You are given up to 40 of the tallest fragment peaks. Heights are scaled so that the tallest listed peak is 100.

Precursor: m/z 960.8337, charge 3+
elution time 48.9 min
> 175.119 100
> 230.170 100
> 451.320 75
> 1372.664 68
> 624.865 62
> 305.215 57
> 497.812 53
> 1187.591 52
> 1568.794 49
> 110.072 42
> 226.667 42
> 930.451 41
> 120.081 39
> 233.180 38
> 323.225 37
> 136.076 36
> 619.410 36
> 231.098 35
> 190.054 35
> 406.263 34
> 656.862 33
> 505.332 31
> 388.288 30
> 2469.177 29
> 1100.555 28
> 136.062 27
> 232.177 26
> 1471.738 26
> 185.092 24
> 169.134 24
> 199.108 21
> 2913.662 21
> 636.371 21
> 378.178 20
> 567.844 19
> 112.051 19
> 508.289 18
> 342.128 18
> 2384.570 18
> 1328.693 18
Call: (tmtpro)-K(tmtpro)AADM(ox)GNPVGQSGLGMAYLYGR, 0.90
Modifications: a TMTpro tag on the N-terminus, a TMTpro tag on K1 and oxidation on M5
Calculated mass: 2879.4919 Da
Cleavages seen: 9 of 21
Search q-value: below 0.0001
Source protein: Protein sel-1 homolog 1 (SEL1L, Q9UBV2)
Protein positions: 440-461
Annotated peaks: Imm-Y at 136.076, y1 at 175.119, cleaved tag at 305.215, y3-17 at 378.178, b4(2+) at 497.812, y4 at 508.289, b7(2+) at 656.862, y8 at 930.451, y10 at 1100.555, y11 at 1187.591, y13 at 1372.664, y14 at 1471.738, y15 at 1568.794

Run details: The sample was sourced from Homo sapiens. Sample details: strain: LNCaP; material: nuclear lysate. The protease used was trypsin. The instrument in this experiment was Orbitrap Exploris 480; ions were fragmented by HCD.